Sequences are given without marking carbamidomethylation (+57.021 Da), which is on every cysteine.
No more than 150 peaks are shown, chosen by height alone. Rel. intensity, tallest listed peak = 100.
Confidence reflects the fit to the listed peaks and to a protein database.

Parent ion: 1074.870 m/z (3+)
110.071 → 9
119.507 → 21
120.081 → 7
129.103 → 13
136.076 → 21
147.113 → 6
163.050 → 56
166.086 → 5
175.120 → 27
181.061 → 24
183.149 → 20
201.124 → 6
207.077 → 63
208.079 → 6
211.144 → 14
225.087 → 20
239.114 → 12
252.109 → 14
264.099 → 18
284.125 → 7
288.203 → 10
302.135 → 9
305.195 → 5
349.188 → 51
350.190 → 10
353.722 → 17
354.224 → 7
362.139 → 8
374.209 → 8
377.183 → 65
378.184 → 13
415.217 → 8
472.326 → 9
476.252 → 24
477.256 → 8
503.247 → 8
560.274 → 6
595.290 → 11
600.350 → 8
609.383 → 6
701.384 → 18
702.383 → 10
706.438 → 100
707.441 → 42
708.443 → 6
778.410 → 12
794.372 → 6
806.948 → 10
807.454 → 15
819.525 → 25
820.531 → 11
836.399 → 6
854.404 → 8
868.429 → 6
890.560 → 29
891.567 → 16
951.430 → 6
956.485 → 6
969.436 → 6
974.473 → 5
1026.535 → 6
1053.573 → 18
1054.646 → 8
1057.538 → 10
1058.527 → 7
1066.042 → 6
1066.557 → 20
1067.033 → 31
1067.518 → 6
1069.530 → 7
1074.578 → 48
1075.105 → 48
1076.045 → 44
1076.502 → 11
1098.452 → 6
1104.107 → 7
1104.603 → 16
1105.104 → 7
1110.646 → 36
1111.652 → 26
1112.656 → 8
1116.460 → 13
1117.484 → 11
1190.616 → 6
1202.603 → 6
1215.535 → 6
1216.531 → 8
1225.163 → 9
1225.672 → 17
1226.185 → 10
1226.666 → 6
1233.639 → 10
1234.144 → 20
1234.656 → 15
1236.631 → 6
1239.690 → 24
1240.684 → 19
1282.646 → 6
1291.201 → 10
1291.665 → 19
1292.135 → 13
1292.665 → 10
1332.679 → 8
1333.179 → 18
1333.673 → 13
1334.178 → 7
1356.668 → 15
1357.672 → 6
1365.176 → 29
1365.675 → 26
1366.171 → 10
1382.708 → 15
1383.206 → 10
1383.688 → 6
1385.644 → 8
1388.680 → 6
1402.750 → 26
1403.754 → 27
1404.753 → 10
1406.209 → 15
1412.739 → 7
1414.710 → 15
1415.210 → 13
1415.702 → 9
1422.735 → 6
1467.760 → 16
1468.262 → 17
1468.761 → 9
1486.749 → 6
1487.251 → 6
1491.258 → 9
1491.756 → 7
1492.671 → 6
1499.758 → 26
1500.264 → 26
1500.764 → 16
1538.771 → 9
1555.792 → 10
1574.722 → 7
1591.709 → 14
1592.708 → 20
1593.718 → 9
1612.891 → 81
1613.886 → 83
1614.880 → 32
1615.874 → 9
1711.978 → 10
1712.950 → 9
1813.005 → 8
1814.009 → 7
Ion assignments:
110.071: imm H
129.103: y1-H2O
147.113: y1
201.124: y2-NH3
252.109: b2
701.384: y7
702.383: y7 13C
868.429: b16^2
956.485: y10-H2O
974.473: y10
1067.033: b20-NH3^2
1202.603: y12
1388.680: y14
1412.739: y28-H2O^2
1538.771: b30^2
Interpretation: NHEEEISTLRGQVGGQVSVEVDSAPGTDLAK [60%]
Precursor neutral mass: 3221.588 Da

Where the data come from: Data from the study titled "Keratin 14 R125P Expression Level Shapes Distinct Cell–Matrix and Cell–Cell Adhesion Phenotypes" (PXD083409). The sample was taken from Homo sapiens. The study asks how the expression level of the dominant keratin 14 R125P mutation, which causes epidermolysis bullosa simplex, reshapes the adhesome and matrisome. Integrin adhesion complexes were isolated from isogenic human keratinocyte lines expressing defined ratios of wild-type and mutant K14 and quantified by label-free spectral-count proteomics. Recorded for this sample: material: integrin adhesion complexes from keratinocytes; time: 72 h culture; extract: DTBP-crosslinked integrin adhesion complex isolation, in-gel trypsin digestion. The digest was prepared with trypsin. Measured on Q Exactive HF.